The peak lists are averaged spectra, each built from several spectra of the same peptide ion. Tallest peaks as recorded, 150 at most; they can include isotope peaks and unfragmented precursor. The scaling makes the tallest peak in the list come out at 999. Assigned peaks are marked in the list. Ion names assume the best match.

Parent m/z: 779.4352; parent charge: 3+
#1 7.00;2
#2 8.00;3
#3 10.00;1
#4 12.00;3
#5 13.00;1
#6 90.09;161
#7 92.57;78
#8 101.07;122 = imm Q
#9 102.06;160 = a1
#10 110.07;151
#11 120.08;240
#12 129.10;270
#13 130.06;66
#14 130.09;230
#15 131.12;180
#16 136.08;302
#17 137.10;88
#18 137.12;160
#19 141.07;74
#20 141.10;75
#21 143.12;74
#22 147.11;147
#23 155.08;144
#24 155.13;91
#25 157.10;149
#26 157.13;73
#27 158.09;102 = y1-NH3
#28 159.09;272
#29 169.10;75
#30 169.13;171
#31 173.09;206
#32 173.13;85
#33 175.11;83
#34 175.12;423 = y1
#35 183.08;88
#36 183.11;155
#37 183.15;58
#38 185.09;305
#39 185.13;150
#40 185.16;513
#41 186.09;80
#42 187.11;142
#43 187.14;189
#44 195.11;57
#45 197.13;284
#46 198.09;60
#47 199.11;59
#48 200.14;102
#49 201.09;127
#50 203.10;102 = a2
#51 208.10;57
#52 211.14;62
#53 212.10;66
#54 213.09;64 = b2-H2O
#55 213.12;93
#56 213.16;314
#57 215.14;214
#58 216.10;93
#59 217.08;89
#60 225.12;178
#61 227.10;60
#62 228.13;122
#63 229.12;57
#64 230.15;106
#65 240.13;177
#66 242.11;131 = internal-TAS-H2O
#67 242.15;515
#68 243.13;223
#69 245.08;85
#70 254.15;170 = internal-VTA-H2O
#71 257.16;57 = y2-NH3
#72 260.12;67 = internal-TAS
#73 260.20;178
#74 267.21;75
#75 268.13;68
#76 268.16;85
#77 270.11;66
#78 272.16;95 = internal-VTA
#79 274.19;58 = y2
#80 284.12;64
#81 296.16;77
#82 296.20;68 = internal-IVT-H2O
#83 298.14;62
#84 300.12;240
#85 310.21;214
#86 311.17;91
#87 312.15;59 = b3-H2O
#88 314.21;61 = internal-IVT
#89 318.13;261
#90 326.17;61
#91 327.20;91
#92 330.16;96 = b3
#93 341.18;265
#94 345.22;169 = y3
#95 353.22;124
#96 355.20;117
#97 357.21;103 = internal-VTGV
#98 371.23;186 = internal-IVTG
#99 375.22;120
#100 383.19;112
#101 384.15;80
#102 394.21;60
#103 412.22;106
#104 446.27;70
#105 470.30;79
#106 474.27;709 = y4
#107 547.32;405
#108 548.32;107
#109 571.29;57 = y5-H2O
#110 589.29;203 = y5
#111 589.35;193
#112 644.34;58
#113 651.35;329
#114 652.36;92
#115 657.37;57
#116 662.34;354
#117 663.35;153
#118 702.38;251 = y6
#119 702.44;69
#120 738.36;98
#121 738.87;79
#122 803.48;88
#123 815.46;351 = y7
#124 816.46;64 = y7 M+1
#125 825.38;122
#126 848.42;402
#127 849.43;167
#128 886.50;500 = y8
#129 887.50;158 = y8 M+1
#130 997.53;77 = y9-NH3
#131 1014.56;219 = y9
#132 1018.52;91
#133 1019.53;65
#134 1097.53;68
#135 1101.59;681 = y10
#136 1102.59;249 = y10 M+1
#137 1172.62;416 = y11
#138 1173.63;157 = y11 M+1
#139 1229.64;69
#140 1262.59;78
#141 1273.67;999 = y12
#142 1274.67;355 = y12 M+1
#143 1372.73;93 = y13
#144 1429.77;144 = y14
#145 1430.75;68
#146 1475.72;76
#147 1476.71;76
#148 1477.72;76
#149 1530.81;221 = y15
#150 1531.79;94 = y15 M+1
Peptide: ETVQK(+8)IVTGVTASQALLDEAVR
How sure: 99%
Mods: a heavy SILAC label on K5
Formula: C94[13C]6H174N26[15N]2O35
Calculated monoisotopic mass: 2335.2838 Da
Share of listed intensity explained: 36%
Bonds covered: 16 of 21
Protein: GTP cyclohydrolase 1 type 2 homolog (ybgI, P0AFP6)
Residues: 33-54
Order taken from the database: E1-V3, Q4-V7

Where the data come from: Sampled organism(s): Escherichia coli. Fragmentation type: HCD.